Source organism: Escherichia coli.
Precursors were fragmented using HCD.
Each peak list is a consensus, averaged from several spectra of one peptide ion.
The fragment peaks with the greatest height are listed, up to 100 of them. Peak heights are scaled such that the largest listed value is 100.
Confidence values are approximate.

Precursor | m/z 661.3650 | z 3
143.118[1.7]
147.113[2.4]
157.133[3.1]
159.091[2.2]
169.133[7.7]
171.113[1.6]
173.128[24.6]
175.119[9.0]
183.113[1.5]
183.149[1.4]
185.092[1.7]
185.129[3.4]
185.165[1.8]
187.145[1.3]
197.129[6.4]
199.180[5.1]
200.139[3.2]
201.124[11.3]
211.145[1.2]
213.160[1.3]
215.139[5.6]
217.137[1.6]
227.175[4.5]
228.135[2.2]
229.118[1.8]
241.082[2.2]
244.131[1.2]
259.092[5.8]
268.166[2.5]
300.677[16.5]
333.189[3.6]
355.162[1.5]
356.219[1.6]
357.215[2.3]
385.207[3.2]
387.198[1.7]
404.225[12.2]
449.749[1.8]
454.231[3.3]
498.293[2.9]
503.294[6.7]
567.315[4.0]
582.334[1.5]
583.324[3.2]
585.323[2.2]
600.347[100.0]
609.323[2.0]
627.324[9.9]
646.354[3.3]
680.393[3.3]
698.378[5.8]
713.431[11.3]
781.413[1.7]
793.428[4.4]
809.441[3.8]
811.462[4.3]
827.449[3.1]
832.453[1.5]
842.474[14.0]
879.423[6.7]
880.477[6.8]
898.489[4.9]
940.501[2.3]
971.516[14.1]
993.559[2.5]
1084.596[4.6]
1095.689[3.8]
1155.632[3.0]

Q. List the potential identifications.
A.
#1 TVN(+0.98)GVILEALEEIPVAGTR (0.99)

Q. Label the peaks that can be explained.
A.
175.119  y1
333.189  y3
404.225  y4
503.294  y5
600.347  y6
300.677  y6++
713.431  y7
357.215  y7++
842.474  y8
971.516  y9
1084.596  y10
1155.632  y11
201.124  b2
585.323  b6
827.449  b8
898.489  b9
387.198  y4-NH3
582.334  y6-H2O
583.324  y6-NH3
183.113  b2-H2O
355.162  b4-H2O
454.231  b5-H2O
567.315  b6-H2O
680.393  b7-H2O
809.441  b8-H2O
880.477  b9-H2O
993.559  b10-H2O
173.128  a2
143.118  internal VA-CO
157.133  internal AL-CO
169.133  internal PV-CO
171.113  internal VA
183.149  internal IP-CO
185.129  internal AL
185.165  internal VI-CO
197.129  internal PV
199.180  internal IL-CO
211.145  internal IP
213.160  internal VI
227.175  internal IL
228.135  internal VAG
241.082  internal EE-H2O
259.092  internal EE
268.166  internal PVA
356.219  internal ILE
385.207  internal N(+0.98)GVI